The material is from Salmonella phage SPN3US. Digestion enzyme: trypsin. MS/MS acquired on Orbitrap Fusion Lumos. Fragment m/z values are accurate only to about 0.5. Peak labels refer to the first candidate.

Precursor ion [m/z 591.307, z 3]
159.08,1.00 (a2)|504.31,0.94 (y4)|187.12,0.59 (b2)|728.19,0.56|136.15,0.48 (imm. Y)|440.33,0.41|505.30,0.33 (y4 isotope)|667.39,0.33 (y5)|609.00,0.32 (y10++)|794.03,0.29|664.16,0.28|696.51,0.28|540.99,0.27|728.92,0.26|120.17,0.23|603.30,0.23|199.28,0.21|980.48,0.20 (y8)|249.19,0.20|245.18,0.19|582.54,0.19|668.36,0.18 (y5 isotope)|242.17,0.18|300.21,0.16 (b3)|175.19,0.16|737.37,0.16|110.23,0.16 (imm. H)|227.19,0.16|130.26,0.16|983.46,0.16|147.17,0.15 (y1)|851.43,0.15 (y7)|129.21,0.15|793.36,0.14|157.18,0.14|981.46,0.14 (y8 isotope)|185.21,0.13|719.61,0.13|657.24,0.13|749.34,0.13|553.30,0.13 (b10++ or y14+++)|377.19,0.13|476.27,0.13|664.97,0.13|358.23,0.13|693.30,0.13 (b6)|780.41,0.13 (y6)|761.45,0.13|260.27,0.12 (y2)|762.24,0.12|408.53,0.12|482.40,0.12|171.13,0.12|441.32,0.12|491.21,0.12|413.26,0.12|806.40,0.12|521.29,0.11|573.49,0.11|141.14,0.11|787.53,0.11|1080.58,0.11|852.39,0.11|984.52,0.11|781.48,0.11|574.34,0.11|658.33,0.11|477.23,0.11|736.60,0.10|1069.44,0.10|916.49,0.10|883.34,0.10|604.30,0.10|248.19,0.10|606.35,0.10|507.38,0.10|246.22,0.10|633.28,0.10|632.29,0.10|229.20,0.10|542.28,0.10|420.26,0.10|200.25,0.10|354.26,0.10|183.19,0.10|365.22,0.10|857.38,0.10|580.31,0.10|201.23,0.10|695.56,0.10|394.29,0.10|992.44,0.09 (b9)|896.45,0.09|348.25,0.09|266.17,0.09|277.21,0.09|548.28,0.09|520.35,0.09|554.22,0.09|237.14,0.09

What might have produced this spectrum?
DALQQHVEALYPM[Oxidation]LK
Posterior probability: 99%

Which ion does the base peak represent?
That peak, m/z 159.08, is a2: the first 2 residues (DA), charge 1+, minus CO.

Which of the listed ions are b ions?
b2, b3, b6 and b9.

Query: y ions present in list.
y1, y2, y4, y5, y6, y7, y8 and y10.